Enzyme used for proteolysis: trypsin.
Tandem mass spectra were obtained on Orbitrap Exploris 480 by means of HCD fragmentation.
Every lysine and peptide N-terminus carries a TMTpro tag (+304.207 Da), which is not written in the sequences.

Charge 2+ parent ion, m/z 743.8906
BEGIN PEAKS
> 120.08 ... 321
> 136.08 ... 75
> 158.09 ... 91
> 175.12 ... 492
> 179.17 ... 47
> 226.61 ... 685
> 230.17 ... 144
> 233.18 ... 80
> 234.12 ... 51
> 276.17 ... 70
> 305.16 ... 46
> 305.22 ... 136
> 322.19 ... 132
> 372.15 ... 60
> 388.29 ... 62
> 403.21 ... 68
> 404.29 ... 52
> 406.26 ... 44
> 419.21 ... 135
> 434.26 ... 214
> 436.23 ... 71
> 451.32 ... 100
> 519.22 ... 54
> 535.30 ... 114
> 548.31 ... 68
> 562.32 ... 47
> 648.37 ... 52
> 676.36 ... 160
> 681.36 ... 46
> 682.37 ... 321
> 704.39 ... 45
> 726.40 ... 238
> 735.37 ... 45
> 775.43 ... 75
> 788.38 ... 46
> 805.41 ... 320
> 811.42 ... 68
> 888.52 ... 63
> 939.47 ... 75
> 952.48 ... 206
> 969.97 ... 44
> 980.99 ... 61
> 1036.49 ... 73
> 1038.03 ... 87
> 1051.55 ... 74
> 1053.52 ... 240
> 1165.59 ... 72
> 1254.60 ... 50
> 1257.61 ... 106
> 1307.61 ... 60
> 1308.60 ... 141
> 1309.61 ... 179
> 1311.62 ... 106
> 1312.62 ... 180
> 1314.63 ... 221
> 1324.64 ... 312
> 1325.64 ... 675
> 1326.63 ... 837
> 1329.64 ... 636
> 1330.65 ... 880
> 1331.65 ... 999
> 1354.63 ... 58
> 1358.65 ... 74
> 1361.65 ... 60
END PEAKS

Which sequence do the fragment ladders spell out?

The 2+ precursor at m/z 743.8906 corresponds to a neutral mass of 1485.767 Da.

y series (read from the C-terminus; start 19.018, water plus a proton):
y1 175.12: +156.10 = R
y2 322.19: +147.07 = F
y3 436.23: +114.04 = N
y4 535.30: +99.07 = V
y5 682.37: +147.07 = F
y6 811.42: +129.05 = E
y7 939.47: +128.05 = Q
y8 1053.52: +114.05 = N
How far from the last y ion to MH+? 433.25 = E with the terminal +304.21

b-ion ladder, read starting at the N-terminus, from a single proton (1.007):
b1 434.26: +433.25 = E with the terminal +304.21
b2 548.31: +114.05 = N
b3 676.36: +128.05 = Q
b4 805.41: +129.05 = E
b5 952.48: +147.07 = F
b6 1051.55: +99.07 = V
b7 1165.59: +114.04 = N
Last b ion to whole peptide (MH+, less water): 303.17 = possibly F + R (order not shown)

It matches ENQEFVNFR, which is 1485.754 Da by calculation.

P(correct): 99%
Annotation: y1 = 175.12, imm. F = 120.08, y5 = 682.37, b4 = 805.41, y8 = 1053.52, b1 = 434.26, b5 = 952.48, b3 = 676.36, tag ion = 305.22, y3-NH3 = 419.21, y2 = 322.19, y4 = 535.30, y1-NH3 = 158.09, y7 = 939.47, b6 = 1051.55, y8-NH3 = 1036.49, b7 = 1165.59, y3 = 436.23, y6 = 811.42, b2 = 548.31, internal NQE = 372.15, internal NQEF = 519.22, a3 = 648.37, b4-NH3 = 788.38, y2-NH3 = 305.16, p-NH3 2+ = 735.37, a1 = 406.26